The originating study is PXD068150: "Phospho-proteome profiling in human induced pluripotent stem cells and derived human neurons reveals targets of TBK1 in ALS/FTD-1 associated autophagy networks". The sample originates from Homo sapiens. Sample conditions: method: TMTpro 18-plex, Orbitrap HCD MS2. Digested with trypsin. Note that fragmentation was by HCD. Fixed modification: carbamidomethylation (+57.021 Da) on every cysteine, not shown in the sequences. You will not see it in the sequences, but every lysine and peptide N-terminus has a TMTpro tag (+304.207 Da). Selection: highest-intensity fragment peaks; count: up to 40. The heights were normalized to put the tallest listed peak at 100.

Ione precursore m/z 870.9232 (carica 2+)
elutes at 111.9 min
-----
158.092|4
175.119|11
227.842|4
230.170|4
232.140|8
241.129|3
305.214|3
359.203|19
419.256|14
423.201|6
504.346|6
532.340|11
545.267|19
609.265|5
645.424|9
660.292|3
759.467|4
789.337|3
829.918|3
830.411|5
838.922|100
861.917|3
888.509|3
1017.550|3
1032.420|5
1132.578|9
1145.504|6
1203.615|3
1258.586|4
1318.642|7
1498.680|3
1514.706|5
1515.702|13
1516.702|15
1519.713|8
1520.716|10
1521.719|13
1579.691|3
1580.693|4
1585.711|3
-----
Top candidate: NIINEEDADTM[Oxidation]R
Estimated confidence: secure
Formula: C64[13C]7H118N18[15N]2O28S | Theoretical neutral mass: 1739.8321 Da | Mass error: -0.1 ppm | Species: Homo sapiens | Residues the ladder does not order: T10-M11
Fragment matches:
y1: 175.119
y3: 423.201
y5: 609.265
b1: 419.256
b2: 532.340
b3: 645.424
b4: 759.467
b5: 888.509
b6: 1017.550
b7: 1132.578
b8: 1203.615
b9: 1318.642
y1-17: 158.092
y3-64: 359.203
y5-64: 545.267
y6-64: 660.292
y7-64: 789.337
y9-64: 1032.420
y10-64: 1145.504
y11-64: 1258.586
a2: 504.346
precursor-64^2+: 838.922
precursor-18^2+: 861.917
tag ion: 305.214